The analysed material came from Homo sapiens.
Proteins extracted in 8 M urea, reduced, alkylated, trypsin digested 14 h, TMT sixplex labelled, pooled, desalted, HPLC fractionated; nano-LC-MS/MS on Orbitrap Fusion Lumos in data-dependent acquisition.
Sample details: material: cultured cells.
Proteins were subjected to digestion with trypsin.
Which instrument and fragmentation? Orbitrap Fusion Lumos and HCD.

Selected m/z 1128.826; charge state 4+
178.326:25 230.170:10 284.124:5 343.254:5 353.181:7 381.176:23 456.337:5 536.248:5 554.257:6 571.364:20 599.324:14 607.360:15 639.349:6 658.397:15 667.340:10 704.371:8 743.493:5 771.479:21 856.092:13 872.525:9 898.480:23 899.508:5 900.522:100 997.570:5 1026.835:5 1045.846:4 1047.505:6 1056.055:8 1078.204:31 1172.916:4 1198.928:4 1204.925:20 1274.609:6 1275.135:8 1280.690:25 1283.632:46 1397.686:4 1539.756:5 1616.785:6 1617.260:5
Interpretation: (+229.16)-LLDSLEPPGEPGPSTNIPENDTVDGREEK(+229.16)SASDSSGK(+229.16)
Confidence in the match: 90%
Share of listed intensity explained: 83%
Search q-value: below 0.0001
Protein: Protein TFG (TFG, Q92734)
Organism: Homo sapiens
Stretches of unproven order: P8-E10, P13-I17, P18-D21, T22-D24, G25-D33, S34-K37
What each peak is:
230.170 → cleaved tag
284.124 → internal-PGE
343.254 → b1
353.181 → y5-NH3^2
381.176 → internal-EPPG
456.337 → b2
554.257 → internal-PGPSTN
571.364 → b3
599.324 → y13^3
607.360 → y4
658.397 → b4
704.371 → y16^3
771.479 → b5
856.092 → y20^3
872.525 → a6
898.480 → y13^2
900.522 → b6
997.570 → b7
1026.835 → y25^3
1045.846 → y26^3
1056.055 → y16^2
1078.204 → y27^3
1204.925 → y31^3
1280.690 → b10
1283.632 → y20^2
1539.756 → y25^2
1616.785 → y27^2